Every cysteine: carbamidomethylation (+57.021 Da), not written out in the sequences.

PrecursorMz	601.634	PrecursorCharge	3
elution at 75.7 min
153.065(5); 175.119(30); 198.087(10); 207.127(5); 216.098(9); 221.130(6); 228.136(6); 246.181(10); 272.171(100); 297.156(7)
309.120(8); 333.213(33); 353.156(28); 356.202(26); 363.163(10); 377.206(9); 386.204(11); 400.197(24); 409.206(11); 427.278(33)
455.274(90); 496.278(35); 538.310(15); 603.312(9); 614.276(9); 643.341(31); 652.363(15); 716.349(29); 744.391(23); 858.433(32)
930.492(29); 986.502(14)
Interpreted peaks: 455.274 = b4, 496.278 = y4, 427.278 = a4, 333.213 = y3, 858.433 = y7, 643.341 = y5, 716.349 = b6, 356.202 = b3, 400.197 = b7-H2O++, 744.391 = y6, 538.310 = b5-CH4SO, 986.502 = y8, 409.206 = b7++, 198.087 = internal-NT-H2O, 363.163 = internal-NTF, 246.181 = y2, 216.098 = internal-NT, 228.136 = b4++
Proposed peptide: RQAVM[Oxidation]NTQNTFYSVK (prob. 99%)
Elemental formula: C77H123N23O25S; Calculated monoisotopic mass: 1801.8781 Da; Intensity explained: 62%; Bond coverage: 10 of 14; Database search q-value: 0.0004; Neutral mass: 1801.880 Da

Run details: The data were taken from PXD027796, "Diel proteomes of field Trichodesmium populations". Digest: trypsin. Which instrument? Q Exactive HF.